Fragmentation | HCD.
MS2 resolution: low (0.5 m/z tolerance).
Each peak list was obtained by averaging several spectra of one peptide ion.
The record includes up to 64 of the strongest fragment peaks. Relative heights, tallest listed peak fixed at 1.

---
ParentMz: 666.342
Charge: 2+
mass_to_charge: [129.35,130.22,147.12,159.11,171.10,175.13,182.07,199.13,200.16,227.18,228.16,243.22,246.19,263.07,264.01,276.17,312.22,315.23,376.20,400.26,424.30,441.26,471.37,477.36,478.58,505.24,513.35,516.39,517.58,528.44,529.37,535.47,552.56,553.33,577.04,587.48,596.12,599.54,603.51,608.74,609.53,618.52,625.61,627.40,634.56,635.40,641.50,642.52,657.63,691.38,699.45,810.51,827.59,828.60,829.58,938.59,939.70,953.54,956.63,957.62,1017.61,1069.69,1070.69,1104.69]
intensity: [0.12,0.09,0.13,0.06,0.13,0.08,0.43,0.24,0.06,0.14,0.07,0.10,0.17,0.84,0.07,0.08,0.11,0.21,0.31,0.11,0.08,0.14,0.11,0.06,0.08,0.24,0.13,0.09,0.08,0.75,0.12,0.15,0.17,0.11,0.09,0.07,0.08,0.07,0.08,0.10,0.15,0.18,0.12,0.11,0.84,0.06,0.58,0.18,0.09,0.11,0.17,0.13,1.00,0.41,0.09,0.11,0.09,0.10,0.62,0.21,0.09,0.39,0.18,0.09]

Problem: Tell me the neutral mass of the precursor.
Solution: 1330.669 Da, from (m/z − 1.00728) × 2.

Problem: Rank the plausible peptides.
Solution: DM[+15.9949]LEWIGRPAK, probability 0.99

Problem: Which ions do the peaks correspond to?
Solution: y1 = 147.12, immonium W = 159.11, b2 = 263.07, y3 = 315.23, b3 = 376.20, y4 = 471.37, a4 = 477.36, b4 = 505.24, y5 = 528.44, y5 isotope = 529.37, y9++ = 535.47, y6 = 641.50, y6 isotope = 642.52, p-H2O++ = 657.63, b5 = 691.38, y7-NH3 = 810.51, y7 = 827.59, y7 isotope = 828.60, y8-H2O = 938.59, y8 = 956.63, y8 isotope = 957.62, b8 = 1017.61, y9 = 1069.69, y9 isotope = 1070.69

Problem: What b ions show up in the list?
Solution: b2, b3, b4, b5 and b8.

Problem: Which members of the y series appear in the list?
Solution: y1, y3, y4, y5, y6, y7, y8 and y9.